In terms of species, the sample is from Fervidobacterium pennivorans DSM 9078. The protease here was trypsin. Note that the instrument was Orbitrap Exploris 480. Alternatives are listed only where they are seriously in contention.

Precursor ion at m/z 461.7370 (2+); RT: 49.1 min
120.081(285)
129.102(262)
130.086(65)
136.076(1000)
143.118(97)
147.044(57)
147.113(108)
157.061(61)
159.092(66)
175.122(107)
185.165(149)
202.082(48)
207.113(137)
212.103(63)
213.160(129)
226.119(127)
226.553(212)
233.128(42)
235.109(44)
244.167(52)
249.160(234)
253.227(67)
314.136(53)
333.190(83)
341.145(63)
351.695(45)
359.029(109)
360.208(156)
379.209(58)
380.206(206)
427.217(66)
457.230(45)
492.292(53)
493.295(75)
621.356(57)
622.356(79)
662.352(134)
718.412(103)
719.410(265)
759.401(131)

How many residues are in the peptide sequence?
7 residues in total.

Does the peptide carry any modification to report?
None to report.

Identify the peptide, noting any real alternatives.
YPSEIWK, probability 0.98

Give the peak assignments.
* 129.102 = y(1)-H2O
* 130.086 = y(1)-NH3
* 136.076 = immonium Y
* 147.113 = y(1)
* 159.092 = immonium W
* 233.128 = a(2)
* 314.136 = int(PSE)
* 333.190 = y(2)
* 380.206 = y(6)^2
* 427.217 = int(PSEI)
* 662.352 = y(5)
* 759.401 = y(6)